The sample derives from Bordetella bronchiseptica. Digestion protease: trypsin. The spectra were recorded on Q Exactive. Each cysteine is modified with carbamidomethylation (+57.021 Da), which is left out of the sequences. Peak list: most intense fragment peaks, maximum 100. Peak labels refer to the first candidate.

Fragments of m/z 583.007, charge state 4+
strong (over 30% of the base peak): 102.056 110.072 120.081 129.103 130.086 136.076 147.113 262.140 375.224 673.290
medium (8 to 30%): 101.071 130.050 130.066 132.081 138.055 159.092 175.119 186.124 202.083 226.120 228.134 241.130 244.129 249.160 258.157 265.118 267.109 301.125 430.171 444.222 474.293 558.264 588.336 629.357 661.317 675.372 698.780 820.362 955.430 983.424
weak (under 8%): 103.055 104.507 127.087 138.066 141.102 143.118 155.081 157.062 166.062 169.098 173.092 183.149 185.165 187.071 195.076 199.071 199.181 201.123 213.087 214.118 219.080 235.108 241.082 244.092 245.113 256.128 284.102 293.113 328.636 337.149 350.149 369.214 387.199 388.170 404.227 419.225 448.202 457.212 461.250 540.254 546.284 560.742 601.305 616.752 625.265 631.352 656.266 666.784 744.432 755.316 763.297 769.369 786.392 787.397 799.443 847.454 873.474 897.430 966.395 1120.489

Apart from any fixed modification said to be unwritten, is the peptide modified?
Yes, modified as follows: oxidation on M11.

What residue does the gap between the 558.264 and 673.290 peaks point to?
The interval measures 115.026 and matches aspartate (D), residue mass 115.027.

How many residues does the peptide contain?
19 amino acid residues.

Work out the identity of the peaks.
102.06 immonium E
110.07 immonium H
120.08 immonium F
129.10 y1-H2O
130.09 y1-NH3
136.08 immonium Y
147.11 y1
186.12 NV-CO internal
187.07 EG internal
202.08 SN internal
214.12 NV internal
241.13 b2-NH3
244.13 y2-H2O
245.11 y2-NH3
258.16 b2
262.14 y2
267.11 HE internal
328.64 b6-NH3++
337.15 b6++
375.22 y3
387.20 b3
430.17 YHE internal
444.22 b4
474.29 y4
540.25 b5-H2O
558.26 b5
560.74 b9++
588.34 y5
616.75 b10-NH3++
625.27 b10++
656.27 b6-NH3
673.29 b6
675.37 y6
698.78 b11++
763.30 b12++
786.39 y7-H2O
820.36 b7
955.43 a8
966.40 b8-NH3
983.42 b8
1120.49 b9

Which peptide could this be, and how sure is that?
TREGNDFYHEM(+15.99)EESNVLDK
Match confidence: 99%

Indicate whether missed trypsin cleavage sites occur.
1, C-terminal to R2.